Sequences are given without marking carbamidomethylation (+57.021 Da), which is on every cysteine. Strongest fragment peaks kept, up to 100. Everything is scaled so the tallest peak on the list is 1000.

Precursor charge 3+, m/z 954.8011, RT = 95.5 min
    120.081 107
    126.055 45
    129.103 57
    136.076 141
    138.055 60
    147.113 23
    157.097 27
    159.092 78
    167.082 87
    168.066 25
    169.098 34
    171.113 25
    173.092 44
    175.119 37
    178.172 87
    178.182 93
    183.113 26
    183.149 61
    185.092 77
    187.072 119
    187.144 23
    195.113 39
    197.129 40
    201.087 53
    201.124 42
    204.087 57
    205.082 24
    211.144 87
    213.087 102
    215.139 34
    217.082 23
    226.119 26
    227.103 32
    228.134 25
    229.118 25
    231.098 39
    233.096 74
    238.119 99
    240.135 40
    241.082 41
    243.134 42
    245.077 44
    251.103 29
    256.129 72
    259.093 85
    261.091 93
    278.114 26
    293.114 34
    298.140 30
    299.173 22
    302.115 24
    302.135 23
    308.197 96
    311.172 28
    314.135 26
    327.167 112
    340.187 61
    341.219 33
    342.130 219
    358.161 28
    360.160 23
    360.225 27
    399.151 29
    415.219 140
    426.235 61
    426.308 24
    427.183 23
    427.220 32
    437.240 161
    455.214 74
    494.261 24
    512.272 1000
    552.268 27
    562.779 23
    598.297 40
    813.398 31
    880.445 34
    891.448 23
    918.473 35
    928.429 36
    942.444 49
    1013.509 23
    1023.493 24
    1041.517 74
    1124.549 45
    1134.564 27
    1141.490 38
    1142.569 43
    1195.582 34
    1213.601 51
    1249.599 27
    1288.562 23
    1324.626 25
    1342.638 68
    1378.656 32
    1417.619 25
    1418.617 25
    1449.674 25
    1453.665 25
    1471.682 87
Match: LGLGIDEDEVTAEEPSAAVPDEIPPLEG, probability 0.90
Modifications: none; Error: +3.8 ppm; Matched intensity: 51%; Bonds covered: 12 of 27; Observed mass: 2861.381 Da; Residues whose order the peaks leave open: L1-G2, L3-G4, I5-D8, P15-I23, P25-L26, E27-G28
Annotation: 512.272 [y5+]; 342.130 [int PDE]; 437.240 [int EIPP]; 415.219 [y4+]; 187.072 [y2-H2O+]; 327.167 [int PSAA]; 238.119 [int PSA-H2O]; 308.197 [int IPP]; 1471.682 [b14+]; 455.214 [int PDEI]; 1041.517 [b10+]; 256.129 [int PSA]; 1342.638 [b13+]; 426.235 [int PSAAV]; 340.187 [int EIP]; 1213.601 [b12+]; 942.444 [b9+]; 1124.549 [b11-H2O+]; 1142.569 [b11+]; 1195.582 [b12-H2O+]; 341.219 [b4+]; 813.398 [b8+]; 358.161 [int IDE]; 552.268 [int PDEIP]; 314.135 [int EPS]; 228.134 [int GLG]; 1324.626 [b13-H2O+]; 1453.665 [b14-H2O+]; 171.113 [b2+]; 1023.493 [b10-H2O+]; 205.082 [y2+]; 494.261 [y5-H2O+]; 427.183 [int AEEP]; 302.135 [int TAE]

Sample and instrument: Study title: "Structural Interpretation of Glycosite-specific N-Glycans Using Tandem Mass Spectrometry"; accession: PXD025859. Recorded for this sample: organism: Mus musculus; material: brain; treatment: sialidase. Proteins were subjected to digestion with trypsin. Data were collected with HCD fragmentation on Orbitrap Fusion Lumos.